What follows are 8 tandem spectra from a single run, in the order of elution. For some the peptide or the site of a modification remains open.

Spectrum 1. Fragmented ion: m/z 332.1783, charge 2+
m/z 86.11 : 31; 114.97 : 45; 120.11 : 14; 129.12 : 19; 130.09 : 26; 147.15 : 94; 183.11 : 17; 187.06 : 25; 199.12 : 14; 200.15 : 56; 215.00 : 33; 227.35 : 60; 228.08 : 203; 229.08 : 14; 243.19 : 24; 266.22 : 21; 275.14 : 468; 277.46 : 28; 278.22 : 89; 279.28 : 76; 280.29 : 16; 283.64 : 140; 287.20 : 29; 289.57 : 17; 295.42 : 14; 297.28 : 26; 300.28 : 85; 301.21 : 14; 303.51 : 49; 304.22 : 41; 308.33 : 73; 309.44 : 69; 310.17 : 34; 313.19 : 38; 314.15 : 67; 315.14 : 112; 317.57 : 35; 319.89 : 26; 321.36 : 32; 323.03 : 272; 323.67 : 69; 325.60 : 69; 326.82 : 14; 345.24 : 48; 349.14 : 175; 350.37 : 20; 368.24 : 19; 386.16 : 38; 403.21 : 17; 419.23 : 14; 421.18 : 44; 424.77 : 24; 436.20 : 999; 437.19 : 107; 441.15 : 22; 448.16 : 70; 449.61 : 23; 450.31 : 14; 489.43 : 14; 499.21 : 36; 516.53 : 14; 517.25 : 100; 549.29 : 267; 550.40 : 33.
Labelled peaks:
436.20 y4
275.14 y5²⁺
323.03 p-H2O²⁺
549.29 y5
228.08 b3
349.14 y3
315.14 b4
437.19 y4 M+1
517.25 b6
147.15 y1
278.22 y2
200.15 a3
114.97 b2
386.16 b5
499.21 b6-H2O
550.40 y5 M+1
86.11 imm. L/I
287.20 a4
130.09 y1-NH3
Sequence: GGISAMK
Match confidence: 0.99

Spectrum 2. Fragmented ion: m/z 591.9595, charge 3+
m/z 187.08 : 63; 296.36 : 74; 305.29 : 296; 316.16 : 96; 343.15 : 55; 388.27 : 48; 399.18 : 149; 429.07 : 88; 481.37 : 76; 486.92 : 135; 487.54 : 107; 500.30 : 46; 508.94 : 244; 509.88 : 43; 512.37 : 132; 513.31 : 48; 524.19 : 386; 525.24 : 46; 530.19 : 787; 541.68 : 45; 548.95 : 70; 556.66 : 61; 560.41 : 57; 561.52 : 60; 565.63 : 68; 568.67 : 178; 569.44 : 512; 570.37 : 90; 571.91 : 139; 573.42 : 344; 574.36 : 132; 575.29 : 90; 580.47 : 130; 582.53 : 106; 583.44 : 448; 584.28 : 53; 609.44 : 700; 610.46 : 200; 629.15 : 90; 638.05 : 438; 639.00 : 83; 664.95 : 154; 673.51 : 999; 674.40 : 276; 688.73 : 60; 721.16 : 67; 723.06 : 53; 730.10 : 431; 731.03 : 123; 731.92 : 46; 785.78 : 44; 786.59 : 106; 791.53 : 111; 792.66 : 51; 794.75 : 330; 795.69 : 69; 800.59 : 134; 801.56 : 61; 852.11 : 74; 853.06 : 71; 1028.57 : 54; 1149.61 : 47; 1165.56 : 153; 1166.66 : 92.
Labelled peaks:
673.51 y11²⁺
530.19 y13³⁺
609.44 y5
583.44 b10²⁺
638.05 y10²⁺
730.10 y12²⁺
573.42 y9²⁺
794.75 y13²⁺
305.29 y5²⁺
508.94 y8²⁺
610.46 y5 M+1
568.67 y14³⁺
1165.56 b10
399.18 y3
800.59 b14²⁺
512.37 y4
791.53 b14-H2O²⁺
316.16 b3
1166.66 b10 M+1
629.15 b6 or y10-H2O²⁺
429.07 b4
852.11 y14²⁺
187.08 b2
688.73 b12²⁺
1028.57 b9
723.06 b13-H2O²⁺
513.31 y4 M+1
500.30 b5
Sequence: ADELAEERNHPLSHR
Match confidence: 0.99

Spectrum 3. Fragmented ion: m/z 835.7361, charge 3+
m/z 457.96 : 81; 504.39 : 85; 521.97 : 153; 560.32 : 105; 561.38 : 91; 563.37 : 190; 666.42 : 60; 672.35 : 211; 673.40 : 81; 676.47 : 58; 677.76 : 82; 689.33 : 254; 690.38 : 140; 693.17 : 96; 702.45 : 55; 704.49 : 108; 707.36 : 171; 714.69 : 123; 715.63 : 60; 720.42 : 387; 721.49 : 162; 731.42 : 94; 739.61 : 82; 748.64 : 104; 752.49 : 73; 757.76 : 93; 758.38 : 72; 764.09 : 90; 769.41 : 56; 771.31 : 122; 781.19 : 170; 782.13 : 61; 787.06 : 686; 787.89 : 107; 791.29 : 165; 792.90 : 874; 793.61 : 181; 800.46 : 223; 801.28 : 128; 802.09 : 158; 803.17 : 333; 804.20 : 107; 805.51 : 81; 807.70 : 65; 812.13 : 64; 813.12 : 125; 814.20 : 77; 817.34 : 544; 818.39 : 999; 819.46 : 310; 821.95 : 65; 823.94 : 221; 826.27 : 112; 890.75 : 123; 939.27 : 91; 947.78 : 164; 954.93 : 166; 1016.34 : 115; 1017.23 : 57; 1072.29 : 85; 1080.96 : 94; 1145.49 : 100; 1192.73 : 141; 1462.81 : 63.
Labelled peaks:
787.06 b19³⁺ or b13-H2O²⁺
707.36 b6-H2O
947.78 y15²⁺
521.97 y8²⁺
813.12 y13-H2O²⁺
890.75 y14²⁺
1016.34 y16²⁺
748.64 b18³⁺ or y12-H2O²⁺
1145.49 y18²⁺
693.17 y11²⁺
1080.96 y17²⁺
764.09 y18³⁺
457.96 y7²⁺
821.95 y13²⁺
1462.81 b12
Sequence: SQEEHNHEELNDQLQVRRDK via the M+1 peak
Match confidence: 0.80
Next best: SQEEHN[Deamidated]HEELNDQLQVRRDK (confidence 0.10)
The extra dalton could be deamidation or an isotope peak.

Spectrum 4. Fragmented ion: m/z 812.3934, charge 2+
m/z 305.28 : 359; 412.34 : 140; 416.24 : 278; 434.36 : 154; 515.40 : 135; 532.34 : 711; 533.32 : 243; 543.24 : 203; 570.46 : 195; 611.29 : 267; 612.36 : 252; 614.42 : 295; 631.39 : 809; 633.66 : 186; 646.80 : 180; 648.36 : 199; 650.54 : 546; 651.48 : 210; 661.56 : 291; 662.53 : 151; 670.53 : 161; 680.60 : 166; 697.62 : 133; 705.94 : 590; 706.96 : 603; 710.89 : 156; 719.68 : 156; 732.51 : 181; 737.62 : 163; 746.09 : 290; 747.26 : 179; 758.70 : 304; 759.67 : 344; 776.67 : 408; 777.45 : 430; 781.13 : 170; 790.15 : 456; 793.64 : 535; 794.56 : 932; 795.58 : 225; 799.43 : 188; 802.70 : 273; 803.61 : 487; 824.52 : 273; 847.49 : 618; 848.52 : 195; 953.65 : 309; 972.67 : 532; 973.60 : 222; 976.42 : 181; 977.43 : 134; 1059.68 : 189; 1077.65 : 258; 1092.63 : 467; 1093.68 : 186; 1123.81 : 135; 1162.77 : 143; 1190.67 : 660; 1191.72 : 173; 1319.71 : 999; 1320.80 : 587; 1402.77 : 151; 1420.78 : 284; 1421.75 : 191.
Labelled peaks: none made
Sequence: no confident match

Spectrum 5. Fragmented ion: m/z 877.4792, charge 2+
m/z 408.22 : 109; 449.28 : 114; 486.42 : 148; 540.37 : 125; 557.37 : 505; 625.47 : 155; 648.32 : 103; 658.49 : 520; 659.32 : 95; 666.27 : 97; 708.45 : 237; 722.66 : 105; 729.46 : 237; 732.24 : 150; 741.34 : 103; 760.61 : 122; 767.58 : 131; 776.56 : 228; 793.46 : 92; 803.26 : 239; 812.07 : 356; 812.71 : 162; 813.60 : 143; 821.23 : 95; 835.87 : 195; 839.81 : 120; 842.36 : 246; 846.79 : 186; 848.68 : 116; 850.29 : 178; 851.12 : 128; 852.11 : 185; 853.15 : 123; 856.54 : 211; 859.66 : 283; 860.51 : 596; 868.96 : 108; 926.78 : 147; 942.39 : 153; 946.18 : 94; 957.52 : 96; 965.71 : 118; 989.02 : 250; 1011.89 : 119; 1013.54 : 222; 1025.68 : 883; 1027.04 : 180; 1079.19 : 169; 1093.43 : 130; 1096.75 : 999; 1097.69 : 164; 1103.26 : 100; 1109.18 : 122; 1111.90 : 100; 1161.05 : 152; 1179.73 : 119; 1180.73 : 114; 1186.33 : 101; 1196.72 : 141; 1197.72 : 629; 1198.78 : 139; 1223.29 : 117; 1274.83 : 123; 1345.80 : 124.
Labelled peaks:
1096.75 b12
1025.68 b11
1197.72 b13
658.49 y7
557.37 y6
729.46 y8
1013.54 y12
1097.69 b12 M+1
812.71 b8
942.39 y11
926.78 b10
1198.78 b13 M+1
1345.80 y15
1179.73 b13-H2O
741.34 b7
659.32 y7 M+1
Sequence: LPVVNFAAGGVATPADAAL
Match confidence: 0.90

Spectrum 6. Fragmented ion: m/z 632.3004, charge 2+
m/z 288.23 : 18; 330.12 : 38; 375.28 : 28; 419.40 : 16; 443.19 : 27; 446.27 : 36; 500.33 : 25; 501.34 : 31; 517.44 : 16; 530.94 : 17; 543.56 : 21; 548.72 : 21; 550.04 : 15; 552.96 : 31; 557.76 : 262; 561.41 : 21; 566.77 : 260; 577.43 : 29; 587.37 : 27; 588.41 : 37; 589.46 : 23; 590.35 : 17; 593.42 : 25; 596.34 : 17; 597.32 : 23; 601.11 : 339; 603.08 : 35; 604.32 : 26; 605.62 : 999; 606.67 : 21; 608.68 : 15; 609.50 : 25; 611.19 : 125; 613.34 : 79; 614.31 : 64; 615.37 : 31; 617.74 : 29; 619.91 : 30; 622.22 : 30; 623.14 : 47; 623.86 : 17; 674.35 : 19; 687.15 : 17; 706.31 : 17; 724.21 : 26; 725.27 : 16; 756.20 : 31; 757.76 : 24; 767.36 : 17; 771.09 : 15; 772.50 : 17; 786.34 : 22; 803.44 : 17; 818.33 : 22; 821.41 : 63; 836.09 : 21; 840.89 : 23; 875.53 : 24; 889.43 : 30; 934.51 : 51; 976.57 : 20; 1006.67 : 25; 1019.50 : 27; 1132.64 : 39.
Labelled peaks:
557.76 b10-H2O²⁺
566.77 b10²⁺
821.41 y7
934.51 y8
1132.64 b10
330.12 b3
446.27 y4
889.43 b8
577.43 y5
375.28 y3
443.19 b4
818.33 b7
976.57 b9
288.23 y2
803.44 y7-H2O
Sequence: DDVIDEMASRL
Match confidence: 0.99

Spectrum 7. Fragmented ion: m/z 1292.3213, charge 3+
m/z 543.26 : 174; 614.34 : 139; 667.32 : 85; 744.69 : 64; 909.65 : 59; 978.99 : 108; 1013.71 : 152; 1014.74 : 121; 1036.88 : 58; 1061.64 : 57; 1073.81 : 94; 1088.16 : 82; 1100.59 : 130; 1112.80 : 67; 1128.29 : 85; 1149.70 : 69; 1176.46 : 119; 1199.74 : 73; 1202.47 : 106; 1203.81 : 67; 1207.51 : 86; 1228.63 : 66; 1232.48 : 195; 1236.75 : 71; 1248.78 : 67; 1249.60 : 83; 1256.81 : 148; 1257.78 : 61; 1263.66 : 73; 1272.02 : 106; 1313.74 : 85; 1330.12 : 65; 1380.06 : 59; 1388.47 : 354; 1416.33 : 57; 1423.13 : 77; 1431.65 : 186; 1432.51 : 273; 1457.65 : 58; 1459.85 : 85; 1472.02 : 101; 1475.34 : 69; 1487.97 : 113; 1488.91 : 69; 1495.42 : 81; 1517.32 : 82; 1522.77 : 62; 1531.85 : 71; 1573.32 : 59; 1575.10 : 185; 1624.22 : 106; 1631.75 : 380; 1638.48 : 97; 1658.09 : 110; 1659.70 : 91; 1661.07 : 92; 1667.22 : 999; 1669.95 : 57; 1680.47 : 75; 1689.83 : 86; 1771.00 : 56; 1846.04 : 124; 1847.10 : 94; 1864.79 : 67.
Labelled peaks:
1667.22 b33²⁺
1631.75 b32²⁺
1388.47 y28²⁺
1431.65 b28²⁺ or y29²⁺
1575.10 b31²⁺
543.26 y5
1013.71 y10 or b9
1256.81 y13
614.34 y6
1100.59 b10
1846.04 b17
1658.09 b33-H2O²⁺
1472.02 y16
1847.10 b17 M+1
1689.83 b15
1313.74 y14
667.32 b6-H2O
1199.74 y12
1531.85 y31²⁺
1475.34 b29²⁺
1112.80 y11
1257.78 y13 M+1
909.65 y9-NH3
1771.00 b35-H2O²⁺
Sequence: GQE[Carbamidomethyl]LTVQEASPESFEGVNIALFSAGGSVSQALAPEAVK
Match confidence: 0.25
Next best: GQELTVQE[Carbamidomethyl]ASPESFEGVNIALFSAGGSVSQALAPEAVK (confidence 0.05)
The site of the modification is ambiguous.

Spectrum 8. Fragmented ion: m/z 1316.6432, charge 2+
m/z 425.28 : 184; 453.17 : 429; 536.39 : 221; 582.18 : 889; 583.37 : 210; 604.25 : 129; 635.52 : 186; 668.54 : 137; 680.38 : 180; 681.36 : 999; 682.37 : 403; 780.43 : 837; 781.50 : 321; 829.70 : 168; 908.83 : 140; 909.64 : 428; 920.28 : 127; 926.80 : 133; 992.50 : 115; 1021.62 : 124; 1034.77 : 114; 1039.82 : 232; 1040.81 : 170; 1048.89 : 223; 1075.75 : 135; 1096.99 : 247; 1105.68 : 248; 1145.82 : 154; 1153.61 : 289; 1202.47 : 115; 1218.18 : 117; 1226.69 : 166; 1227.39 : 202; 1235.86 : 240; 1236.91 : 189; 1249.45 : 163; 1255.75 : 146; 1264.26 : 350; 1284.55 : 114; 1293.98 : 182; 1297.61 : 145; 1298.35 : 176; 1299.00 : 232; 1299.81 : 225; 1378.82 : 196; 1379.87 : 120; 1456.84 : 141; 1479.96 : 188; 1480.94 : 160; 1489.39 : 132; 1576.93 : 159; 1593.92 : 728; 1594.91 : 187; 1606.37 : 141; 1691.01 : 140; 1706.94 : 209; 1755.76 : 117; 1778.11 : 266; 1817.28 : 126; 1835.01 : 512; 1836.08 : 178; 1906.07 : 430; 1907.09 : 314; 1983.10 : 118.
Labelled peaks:
780.43 b8-H2O
1593.92 y15
1835.01 y18
1906.07 y19
909.64 b10-NH3
1264.26 b25²⁺
781.50 b8-H2O M+1
1907.09 y19 M+1
1153.61 b12
1778.11 y17
1105.68 b22²⁺
1235.86 b24²⁺
536.39 y5
1706.94 y16 or b17-H2O
1378.82 y13
1479.96 y14
1594.91 y15 M+1
1836.08 y18 M+1
1480.94 y14 M+1
1576.93 y15-NH3
1021.62 b11-H2O
1379.87 y13 M+1
Sequence: LINDGDVAGAINTAFDHTGVDILFGS
Match confidence: 0.90

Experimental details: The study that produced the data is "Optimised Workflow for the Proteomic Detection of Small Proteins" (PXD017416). Sample: Bacillus subtilis subsp. subtilis str. 168. Sample conditions: strain: 168 trp+; material: cells (intracellular proteins); extract: Lys-C digest; method: LTQ Orbitrap Elite, CID. Fragmentation type: CID. Fragment tolerance: 0.5 m/z.